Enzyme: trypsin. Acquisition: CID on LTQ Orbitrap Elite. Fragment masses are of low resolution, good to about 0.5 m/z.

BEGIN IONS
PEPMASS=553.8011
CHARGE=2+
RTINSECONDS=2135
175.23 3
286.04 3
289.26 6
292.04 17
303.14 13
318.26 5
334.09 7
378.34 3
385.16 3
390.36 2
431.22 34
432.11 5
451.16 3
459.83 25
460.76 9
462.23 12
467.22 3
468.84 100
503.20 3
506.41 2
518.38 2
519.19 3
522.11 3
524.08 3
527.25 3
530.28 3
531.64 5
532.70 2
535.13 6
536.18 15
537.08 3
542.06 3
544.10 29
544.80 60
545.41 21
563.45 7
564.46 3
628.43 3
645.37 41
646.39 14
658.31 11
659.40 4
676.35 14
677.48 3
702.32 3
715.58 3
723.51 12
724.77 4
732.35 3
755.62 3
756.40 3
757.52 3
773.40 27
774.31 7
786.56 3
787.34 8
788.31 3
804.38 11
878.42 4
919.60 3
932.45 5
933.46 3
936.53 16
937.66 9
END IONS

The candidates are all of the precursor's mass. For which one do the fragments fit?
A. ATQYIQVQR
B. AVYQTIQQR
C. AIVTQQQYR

Option B. Compare the matched b and y ions: 6 for A, 15 for B and 5 for C.

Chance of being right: 99%
Annotation: 175.23 = y1; 303.14 = y2; 431.22 = y3; 645.37 = y5; 773.40 = y6; 936.53 = y7; 468.84 = y7++; 334.09 = b3; 462.23 = b4; 676.35 = b6; 804.38 = b7; 932.45 = b8; 527.25 = y4-NH3; 628.43 = y5-NH3; 459.83 = y7-H2O++; 658.31 = b6-H2O; 787.34 = b7-NH3; 544.80 = prec-H2O++; 432.11 = y3 13C; 646.39 = y5 13C; 677.48 = b6 13C; 774.31 = y6 13C; 788.31 = b7-NH3 13C; 933.46 = b8 13C; 937.66 = y7 13C